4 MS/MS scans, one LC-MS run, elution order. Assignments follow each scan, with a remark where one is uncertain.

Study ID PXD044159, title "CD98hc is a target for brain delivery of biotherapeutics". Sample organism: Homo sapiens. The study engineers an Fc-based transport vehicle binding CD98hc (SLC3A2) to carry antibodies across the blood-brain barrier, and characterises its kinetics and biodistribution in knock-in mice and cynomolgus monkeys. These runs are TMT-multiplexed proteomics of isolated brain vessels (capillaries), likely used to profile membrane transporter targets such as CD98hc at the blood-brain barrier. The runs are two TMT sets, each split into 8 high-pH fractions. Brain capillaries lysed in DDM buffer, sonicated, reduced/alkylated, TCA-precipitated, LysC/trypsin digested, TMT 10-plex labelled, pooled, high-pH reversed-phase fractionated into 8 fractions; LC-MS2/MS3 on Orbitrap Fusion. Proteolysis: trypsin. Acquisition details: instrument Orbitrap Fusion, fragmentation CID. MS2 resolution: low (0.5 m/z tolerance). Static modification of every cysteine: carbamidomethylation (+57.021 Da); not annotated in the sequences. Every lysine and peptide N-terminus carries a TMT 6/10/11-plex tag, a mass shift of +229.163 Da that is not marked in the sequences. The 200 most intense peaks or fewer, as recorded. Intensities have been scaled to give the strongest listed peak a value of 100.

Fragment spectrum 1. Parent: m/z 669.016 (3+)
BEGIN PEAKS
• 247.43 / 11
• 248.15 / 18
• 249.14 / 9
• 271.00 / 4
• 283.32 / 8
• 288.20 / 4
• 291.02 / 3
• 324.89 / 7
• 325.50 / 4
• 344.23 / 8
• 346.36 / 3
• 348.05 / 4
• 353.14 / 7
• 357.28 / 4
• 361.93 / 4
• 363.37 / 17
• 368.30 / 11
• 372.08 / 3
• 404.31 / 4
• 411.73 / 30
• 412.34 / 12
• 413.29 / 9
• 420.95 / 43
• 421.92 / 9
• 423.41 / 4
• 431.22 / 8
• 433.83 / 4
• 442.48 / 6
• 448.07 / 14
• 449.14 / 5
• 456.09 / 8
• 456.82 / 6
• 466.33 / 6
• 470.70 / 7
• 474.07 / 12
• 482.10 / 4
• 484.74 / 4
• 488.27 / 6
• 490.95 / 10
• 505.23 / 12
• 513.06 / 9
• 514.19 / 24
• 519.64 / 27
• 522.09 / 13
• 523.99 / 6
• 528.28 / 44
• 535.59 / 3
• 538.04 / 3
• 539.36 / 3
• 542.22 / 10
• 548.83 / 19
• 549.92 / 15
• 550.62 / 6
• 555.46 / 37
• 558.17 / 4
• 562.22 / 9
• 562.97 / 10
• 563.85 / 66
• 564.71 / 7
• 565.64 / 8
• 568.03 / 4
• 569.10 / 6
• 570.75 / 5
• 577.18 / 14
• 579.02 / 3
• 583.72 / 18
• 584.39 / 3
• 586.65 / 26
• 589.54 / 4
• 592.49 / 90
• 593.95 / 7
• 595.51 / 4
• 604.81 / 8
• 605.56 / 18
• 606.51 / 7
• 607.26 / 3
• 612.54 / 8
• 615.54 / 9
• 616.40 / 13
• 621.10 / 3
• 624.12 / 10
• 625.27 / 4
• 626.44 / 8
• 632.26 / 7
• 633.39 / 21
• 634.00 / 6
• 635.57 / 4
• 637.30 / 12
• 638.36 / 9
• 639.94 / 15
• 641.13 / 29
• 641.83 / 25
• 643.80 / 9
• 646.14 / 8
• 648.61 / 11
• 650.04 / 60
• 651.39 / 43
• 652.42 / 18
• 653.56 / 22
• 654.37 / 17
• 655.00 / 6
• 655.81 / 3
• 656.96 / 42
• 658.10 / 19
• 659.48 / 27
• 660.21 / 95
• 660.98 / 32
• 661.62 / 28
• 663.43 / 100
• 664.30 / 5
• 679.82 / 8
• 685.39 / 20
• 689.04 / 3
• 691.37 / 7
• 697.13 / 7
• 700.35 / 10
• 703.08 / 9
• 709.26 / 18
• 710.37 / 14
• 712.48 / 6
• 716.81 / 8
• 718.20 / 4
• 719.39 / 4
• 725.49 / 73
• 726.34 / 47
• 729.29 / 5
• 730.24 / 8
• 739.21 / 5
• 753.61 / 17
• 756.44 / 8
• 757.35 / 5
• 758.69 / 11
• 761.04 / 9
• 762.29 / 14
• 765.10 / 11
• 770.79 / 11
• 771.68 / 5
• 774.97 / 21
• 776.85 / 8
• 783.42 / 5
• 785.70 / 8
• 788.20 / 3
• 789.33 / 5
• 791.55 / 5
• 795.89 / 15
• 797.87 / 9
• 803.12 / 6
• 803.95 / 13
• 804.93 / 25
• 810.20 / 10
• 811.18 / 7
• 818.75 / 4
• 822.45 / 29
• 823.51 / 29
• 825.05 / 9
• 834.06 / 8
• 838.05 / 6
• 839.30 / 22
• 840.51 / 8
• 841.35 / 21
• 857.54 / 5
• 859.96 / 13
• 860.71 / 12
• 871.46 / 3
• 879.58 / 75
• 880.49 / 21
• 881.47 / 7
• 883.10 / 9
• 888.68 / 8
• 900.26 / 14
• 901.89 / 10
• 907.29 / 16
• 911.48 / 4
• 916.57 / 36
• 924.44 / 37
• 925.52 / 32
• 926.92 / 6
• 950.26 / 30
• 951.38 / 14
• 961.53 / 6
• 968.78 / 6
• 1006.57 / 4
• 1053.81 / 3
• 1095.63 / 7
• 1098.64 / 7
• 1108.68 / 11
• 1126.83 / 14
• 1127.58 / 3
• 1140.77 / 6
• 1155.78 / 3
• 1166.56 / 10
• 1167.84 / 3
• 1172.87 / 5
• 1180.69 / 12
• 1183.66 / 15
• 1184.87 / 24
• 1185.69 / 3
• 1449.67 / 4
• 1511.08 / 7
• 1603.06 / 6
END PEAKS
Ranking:
* RGPNGEAGSAGPP[Oxidation]GPP[Oxidation]GLR, weak
Precursor neutral mass: 2004.026 Da
Fragment ions: {"288.20": "y2", "555.46": "y5", "612.54": "y6", "725.49": "y7", "879.58": "y9", "420.95": "b6^2", "911.48": "b7", "528.28": "b9^2", "1126.83": "b10", "563.85": "b10^2", "1183.66": "b11", "592.49": "b11^2", "641.13": "b12^2", "519.64": "y11^2 or b9-H2O^2", "583.72": "y13^2 or b11-H2O^2", "663.43": "p-H2O^3", "880.49": "y9 iso1"}

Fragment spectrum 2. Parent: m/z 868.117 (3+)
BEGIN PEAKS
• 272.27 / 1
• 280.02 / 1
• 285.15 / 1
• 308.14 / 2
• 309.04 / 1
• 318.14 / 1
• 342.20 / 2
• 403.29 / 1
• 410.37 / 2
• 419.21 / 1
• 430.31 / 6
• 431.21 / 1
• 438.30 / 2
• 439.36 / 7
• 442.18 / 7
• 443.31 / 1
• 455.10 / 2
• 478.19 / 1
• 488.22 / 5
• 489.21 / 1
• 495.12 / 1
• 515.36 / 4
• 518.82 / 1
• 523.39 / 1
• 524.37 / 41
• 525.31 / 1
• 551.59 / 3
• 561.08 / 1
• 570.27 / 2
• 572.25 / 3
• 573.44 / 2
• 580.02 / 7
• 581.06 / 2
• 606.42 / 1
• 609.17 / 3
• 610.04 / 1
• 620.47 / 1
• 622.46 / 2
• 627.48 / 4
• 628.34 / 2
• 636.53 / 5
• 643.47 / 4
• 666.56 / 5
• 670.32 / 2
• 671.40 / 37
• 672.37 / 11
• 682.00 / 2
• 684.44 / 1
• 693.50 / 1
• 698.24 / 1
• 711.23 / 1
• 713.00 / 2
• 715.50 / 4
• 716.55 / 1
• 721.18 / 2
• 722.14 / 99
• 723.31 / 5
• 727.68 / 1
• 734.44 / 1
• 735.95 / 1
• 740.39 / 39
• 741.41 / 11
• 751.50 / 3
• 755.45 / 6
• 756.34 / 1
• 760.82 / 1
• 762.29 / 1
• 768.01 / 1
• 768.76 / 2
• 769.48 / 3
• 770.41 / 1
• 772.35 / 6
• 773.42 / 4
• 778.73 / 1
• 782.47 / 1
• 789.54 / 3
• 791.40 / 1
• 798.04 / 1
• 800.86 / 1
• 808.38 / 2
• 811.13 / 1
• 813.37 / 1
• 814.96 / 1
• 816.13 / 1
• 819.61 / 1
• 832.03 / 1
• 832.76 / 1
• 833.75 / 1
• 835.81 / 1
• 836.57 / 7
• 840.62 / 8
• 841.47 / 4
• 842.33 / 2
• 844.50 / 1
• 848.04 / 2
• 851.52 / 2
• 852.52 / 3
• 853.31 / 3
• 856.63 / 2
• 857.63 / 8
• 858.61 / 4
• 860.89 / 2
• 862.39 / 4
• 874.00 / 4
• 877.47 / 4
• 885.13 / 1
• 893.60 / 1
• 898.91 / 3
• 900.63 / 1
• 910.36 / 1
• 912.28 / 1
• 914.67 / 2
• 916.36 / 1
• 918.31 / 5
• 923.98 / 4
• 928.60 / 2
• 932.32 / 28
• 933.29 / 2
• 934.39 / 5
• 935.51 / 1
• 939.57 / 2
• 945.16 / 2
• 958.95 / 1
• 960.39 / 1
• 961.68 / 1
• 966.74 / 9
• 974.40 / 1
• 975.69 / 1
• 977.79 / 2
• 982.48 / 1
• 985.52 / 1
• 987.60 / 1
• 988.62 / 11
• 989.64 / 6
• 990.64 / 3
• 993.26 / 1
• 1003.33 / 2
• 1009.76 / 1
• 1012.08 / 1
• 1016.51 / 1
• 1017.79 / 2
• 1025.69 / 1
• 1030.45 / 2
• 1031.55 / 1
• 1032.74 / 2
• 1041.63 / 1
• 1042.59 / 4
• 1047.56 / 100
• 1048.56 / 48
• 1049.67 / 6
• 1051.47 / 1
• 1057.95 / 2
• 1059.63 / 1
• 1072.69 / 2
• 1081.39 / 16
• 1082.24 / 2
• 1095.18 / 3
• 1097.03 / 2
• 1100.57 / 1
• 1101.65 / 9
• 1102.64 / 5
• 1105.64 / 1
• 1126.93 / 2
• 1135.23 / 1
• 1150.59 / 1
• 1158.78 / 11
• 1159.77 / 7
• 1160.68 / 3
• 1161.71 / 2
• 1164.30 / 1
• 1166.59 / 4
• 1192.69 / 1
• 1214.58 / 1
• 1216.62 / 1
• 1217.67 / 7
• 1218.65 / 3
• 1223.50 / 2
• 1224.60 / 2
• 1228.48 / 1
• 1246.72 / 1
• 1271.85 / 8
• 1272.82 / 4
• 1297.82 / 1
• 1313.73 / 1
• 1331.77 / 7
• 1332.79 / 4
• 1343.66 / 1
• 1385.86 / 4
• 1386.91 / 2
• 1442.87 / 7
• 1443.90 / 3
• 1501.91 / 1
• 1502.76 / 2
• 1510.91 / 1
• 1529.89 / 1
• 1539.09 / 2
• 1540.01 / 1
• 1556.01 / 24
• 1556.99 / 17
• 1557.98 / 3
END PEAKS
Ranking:
* GPMGVP[Oxidation]GFLGINGIP[Oxidation]GHP[Oxidation]GQP[Oxidation]GPR, moderate
Precursor neutral mass: 2601.329 Da
Fragment ions: {"627.48": "y6", "740.39": "y7", "877.47": "y8", "1047.56": "y10", "524.37": "y10^2", "1217.67": "y12", "1331.77": "y13", "666.56": "y13^2", "751.50": "y15^2", "966.74": "y19^2", "515.36": "b3", "671.40": "b5", "1101.65": "b9", "1271.85": "b11", "1385.86": "b12", "1442.87": "b13", "722.14": "b13^2", "1556.01": "b14", "932.32": "b17^2", "1081.39": "b20^2", "988.62": "b8 or b18^2", "1158.78": "y23^2 or b10", "628.34": "y6 iso1", "672.37": "b5 iso1", "741.41": "y7 iso1", "1048.56": "y10 iso1", "1102.64": "b9 iso1", "1218.65": "y12 iso1", "1272.82": "b11 iso1", "1332.79": "y13 iso1", "1386.91": "b12 iso1", "1443.90": "b13 iso1", "1556.99": "b14 iso1"}

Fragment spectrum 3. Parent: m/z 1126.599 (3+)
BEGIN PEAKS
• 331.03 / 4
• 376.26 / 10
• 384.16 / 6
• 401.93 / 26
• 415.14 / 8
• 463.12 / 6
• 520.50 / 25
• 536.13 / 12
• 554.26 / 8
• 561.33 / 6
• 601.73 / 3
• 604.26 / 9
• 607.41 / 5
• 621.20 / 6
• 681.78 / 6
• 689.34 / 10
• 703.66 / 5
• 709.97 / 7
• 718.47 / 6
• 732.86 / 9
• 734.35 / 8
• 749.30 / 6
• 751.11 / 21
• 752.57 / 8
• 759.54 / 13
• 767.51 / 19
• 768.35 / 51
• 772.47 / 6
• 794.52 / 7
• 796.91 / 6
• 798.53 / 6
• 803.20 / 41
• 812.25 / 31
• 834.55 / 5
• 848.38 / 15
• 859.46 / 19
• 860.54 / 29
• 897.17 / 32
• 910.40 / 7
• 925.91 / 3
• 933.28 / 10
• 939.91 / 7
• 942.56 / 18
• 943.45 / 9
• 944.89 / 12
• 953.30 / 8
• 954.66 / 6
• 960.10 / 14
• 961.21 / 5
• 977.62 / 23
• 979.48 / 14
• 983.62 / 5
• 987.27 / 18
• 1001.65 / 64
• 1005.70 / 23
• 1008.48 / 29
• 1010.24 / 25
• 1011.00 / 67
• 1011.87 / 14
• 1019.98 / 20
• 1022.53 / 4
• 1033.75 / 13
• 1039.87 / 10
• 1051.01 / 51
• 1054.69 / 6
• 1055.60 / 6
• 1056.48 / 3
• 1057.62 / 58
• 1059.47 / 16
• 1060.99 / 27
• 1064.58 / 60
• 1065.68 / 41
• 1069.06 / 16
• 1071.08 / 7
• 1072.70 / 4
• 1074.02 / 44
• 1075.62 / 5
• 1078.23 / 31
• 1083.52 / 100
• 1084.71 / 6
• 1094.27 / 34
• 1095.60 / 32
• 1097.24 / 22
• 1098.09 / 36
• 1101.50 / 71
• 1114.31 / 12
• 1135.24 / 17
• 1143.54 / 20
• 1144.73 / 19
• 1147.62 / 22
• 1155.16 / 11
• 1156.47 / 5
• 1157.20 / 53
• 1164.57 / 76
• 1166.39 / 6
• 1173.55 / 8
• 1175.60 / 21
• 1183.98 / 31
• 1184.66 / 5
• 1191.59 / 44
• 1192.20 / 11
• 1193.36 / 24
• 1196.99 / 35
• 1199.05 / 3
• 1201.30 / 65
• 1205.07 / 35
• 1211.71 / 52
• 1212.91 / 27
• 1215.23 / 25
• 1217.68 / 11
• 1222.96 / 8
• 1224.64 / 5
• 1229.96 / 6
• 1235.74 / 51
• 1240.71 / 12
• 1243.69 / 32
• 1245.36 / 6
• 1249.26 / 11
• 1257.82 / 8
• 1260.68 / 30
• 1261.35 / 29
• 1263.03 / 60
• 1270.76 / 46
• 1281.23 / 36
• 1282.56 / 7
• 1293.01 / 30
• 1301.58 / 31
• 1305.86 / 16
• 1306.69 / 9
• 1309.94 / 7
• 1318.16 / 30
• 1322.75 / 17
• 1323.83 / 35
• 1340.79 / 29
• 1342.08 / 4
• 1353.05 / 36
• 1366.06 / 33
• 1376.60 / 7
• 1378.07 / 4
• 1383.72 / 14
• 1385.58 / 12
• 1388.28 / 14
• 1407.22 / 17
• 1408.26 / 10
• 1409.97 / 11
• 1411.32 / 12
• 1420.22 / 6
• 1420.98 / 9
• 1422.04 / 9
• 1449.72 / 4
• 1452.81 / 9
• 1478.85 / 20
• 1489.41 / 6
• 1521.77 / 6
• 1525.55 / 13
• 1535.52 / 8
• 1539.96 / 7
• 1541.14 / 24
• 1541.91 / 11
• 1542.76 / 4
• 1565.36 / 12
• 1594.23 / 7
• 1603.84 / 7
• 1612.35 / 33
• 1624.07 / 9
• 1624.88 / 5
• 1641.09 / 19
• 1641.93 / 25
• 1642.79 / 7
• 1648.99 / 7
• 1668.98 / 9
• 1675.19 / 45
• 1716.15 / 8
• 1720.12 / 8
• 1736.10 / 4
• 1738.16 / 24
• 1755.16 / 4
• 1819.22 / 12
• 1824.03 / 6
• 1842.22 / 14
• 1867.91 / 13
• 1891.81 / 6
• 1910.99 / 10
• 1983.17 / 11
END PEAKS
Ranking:
* TCAPLAVLQGHSASITSLQ[Deamidated]FSPLCSGSK at M+1, strong
Share of listed intensity explained: 21%
Protein match: PH-interacting protein (PHIP, Q8WWQ0)
Residues: 256-283
Precursor neutral mass: 3376.775 Da (M+1 peak)
Fragment ions: {"376.26": "y1", "520.50": "y3", "607.41": "y4", "767.51": "y5", "384.16": "y5^2", "977.62": "y7", "1064.58": "y8", "1211.71": "y9", "1340.79": "y10", "1641.93": "y13", "1069.06": "y18^2", "772.47": "b5", "942.56": "b7", "1055.60": "b8", "1240.71": "b10", "689.34": "b11^2", "732.86": "b12^2", "768.35": "b13^2", "812.25": "b14^2", "1736.10": "b15", "1083.52": "b19^2", "1157.20": "b20^2", "1249.26": "b22^2", "1305.86": "b23^2", "1385.58": "b24^2", "749.30": "y5-H2O", "1322.75": "y10-H2O", "1010.24": "b18-H2O^2 or y27-H2O^3", "943.45": "b7 iso1", "1056.48": "b8 iso1", "1065.68": "y8 iso1", "1642.79": "y13 iso1"}

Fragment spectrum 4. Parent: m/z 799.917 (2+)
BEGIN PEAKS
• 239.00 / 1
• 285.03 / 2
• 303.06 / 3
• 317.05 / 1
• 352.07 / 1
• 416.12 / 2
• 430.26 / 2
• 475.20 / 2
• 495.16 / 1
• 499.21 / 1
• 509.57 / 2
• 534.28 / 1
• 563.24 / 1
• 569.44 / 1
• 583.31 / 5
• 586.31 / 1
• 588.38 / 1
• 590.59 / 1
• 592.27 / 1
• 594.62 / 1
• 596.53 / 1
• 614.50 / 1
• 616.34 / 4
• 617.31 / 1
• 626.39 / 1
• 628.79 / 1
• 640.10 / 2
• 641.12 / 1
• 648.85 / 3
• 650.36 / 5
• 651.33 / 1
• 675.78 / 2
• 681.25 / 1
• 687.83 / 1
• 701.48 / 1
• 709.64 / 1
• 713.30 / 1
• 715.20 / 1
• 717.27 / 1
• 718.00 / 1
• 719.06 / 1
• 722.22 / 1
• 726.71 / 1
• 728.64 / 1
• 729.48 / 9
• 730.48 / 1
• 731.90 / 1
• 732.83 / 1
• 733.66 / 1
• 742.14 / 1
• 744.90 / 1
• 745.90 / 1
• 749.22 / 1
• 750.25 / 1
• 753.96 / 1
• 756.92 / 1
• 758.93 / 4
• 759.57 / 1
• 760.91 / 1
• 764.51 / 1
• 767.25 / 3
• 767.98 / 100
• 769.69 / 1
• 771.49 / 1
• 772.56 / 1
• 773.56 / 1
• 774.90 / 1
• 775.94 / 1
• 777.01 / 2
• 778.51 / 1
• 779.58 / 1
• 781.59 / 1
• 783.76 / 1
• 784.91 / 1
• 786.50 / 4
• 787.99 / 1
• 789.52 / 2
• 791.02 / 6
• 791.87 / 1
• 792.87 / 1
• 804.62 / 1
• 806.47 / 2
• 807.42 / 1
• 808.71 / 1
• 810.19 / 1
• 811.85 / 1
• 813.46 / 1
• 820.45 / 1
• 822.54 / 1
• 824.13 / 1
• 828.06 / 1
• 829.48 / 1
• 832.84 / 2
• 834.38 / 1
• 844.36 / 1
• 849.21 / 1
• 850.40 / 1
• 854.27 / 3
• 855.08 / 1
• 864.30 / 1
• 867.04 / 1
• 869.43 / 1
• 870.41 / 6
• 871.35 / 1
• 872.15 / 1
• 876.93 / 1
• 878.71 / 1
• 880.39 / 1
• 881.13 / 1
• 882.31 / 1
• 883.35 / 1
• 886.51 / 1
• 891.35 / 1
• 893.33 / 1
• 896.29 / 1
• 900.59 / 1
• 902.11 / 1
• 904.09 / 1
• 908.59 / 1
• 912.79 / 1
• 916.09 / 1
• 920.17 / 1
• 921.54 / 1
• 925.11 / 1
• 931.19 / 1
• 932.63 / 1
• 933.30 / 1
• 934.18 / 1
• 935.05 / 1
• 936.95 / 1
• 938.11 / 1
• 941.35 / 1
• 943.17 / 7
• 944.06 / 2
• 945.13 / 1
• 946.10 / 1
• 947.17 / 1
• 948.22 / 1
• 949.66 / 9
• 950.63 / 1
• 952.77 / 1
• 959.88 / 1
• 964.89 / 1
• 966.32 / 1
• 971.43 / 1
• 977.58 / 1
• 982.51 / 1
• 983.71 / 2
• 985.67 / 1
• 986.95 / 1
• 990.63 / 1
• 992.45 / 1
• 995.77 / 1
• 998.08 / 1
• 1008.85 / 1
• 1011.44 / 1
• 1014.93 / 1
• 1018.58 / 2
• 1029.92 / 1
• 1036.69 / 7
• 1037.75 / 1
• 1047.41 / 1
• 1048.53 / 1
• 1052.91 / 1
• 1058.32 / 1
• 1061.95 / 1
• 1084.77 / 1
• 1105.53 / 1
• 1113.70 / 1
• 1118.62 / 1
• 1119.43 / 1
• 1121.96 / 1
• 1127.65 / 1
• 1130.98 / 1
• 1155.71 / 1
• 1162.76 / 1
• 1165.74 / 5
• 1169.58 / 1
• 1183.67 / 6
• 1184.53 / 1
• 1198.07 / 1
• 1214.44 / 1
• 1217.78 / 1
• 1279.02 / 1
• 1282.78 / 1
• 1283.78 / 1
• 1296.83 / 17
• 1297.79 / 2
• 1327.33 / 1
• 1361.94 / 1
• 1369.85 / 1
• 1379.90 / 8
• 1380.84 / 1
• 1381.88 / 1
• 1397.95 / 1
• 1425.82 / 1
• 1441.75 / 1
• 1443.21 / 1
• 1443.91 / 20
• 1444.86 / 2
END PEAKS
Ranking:
* SLWIGYSFLM[Oxidation]H, very strong
Share of listed intensity explained: 30%
Precursor neutral mass: 1597.819 Da
Peptide ends: one end was not made by the enzyme
Fragment ions: {"303.06": "y2", "416.12": "y3", "650.36": "y5", "870.41": "y7", "616.34": "b3", "729.48": "b4", "786.50": "b5", "949.66": "b6", "1036.69": "b7", "1183.67": "b8", "1296.83": "b9", "1443.91": "b10", "285.03": "y2-H2O", "1018.58": "b7-H2O", "1165.74": "b8-H2O", "791.02": "p-H2O^2", "617.31": "b3 iso1", "651.33": "y5 iso1", "730.48": "b4 iso1", "871.35": "y7 iso1", "950.63": "b6 iso1", "1037.75": "b7 iso1", "1184.53": "b8 iso1", "1297.79": "b9 iso1", "1444.86": "b10 iso1"}